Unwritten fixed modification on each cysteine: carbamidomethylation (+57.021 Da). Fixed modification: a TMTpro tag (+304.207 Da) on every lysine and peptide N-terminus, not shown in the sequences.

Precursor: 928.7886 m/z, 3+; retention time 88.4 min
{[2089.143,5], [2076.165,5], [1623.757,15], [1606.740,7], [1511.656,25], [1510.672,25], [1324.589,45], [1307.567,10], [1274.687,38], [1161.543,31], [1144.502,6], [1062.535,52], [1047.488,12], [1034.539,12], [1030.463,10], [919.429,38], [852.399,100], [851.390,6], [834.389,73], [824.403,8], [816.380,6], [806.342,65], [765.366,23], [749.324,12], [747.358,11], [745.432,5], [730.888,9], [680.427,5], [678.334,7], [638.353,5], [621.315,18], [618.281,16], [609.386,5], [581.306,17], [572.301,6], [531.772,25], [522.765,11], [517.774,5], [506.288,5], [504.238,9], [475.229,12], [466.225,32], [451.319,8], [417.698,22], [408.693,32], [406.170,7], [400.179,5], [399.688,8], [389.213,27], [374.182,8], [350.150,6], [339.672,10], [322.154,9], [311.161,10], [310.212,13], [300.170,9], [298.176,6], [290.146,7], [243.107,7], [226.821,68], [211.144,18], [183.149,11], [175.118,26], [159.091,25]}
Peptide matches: {"SNN[Deamidated]GSSPLVLWYNQLGMNDVDR": "98%"}
Chemical formula: C114[13C]7H187N31[15N]2O40S | Calculated monoisotopic mass: 2783.3509 Da | Intensity explained: 67% | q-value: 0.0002 | Measured neutral mass: 2783.344 Da | Order not fixed by the main ion series: S1-N2, P7-L8, Y12-N13
Peak annotations: 159.091 is imm W; 175.118 is y1+; 183.149 is int. PL-CO; 211.144 is int. PL; 243.107 is int. NQ; 290.146 is y2+; 298.176 is int. SPL; 300.170 is int. LW; 310.212 is int. PLV; 322.154 is int. WY-CO; 350.150 is int. WY; 389.213 is y3+; 406.170 is int. YNQ; 504.238 is y4+; 506.288 is b2+; 618.281 is y5+; 621.315 is b3+; 678.334 is b4+; 747.358 is b5-H2O+; 749.324 is y6+; 765.366 is b5+; 806.342 is y7+; 824.403 is a6+; 834.389 is b6-H2O+; 852.399 is b6+; 919.429 is y8+; 1030.463 is y9-NH3+; 1034.539 is a8+; 1047.488 is y9+; 1062.535 is b8+; 1144.502 is y10-NH3+; 1274.687 is b10+; 1307.567 is y11-NH3+; 1324.589 is y11+; 1510.672 is y12+; 1606.740 is y13-NH3+; 1623.757 is y13+

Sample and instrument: Proteolytic enzyme: trypsin. Source instrument: Orbitrap Fusion Lumos.